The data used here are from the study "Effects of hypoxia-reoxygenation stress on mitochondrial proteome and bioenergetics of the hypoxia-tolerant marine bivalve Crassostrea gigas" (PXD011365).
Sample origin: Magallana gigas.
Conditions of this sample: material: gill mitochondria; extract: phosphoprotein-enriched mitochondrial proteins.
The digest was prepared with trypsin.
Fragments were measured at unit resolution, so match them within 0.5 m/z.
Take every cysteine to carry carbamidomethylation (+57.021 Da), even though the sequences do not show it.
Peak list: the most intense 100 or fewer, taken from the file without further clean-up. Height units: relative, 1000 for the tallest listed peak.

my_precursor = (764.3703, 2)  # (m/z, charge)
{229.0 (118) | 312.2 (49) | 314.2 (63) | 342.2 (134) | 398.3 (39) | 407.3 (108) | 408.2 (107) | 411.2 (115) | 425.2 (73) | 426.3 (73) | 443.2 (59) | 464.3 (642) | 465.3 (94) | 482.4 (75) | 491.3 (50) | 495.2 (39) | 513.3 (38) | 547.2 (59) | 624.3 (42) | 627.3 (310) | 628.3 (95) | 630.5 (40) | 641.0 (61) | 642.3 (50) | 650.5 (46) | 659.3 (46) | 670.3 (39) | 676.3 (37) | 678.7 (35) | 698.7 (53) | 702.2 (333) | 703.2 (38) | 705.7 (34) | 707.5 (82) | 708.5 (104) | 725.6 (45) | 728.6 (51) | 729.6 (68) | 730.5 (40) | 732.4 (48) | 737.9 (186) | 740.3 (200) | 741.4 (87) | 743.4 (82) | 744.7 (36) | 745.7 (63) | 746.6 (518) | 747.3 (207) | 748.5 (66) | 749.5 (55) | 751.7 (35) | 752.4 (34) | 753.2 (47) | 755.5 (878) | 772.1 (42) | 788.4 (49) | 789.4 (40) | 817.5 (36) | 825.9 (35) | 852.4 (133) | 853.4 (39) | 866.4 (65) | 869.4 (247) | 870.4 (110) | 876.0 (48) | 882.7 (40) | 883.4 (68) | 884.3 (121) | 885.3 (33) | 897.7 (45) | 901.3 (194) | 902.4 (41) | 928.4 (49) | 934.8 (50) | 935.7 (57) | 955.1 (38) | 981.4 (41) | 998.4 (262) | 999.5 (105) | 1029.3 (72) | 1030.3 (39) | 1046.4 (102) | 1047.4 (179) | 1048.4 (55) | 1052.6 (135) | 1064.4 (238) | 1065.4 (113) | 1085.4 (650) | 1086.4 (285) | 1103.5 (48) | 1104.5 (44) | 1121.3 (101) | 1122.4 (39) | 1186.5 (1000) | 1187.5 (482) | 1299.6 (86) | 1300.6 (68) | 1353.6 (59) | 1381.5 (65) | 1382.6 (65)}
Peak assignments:
b3	229.0
a4	314.2
b4	342.2
y3	407.3
b5-18	425.2
b5	443.2
y4	464.3
y4 isotope	465.3
b6-17	513.3
y5	627.3
y5 isotope	628.3
b7	659.3
y13(2+)	707.5
y6	740.3
y6 isotope	741.4
parent-18(2+)	755.5
y7	869.4
y7 isotope	870.4
b9-18	883.4
b9-17	884.3
b9-17 isotope	885.3
b9	901.3
b9 isotope	902.4
y8-17	981.4
y8	998.4
y8 isotope	999.5
b10-18	1046.4
b10-17	1047.4
b10-17 isotope	1048.4
b10	1064.4
b10 isotope	1065.4
y9	1085.4
y9 isotope	1086.4
b11-18	1103.5
b11	1121.3
b11 isotope	1122.4
y10	1186.5
y10 isotope	1187.5
y11	1299.6
y11 isotope	1300.6
a13	1353.6
b13	1381.5
b13 isotope	1382.6
Matches:
  NGGLTSEELYGPYK, 99%
Modified residues: none | Chemical formula: C68H102N16O24 | Precursor error: +0.5 ppm | Intensity explained: 66% | Cleavages seen: 11 of 13 | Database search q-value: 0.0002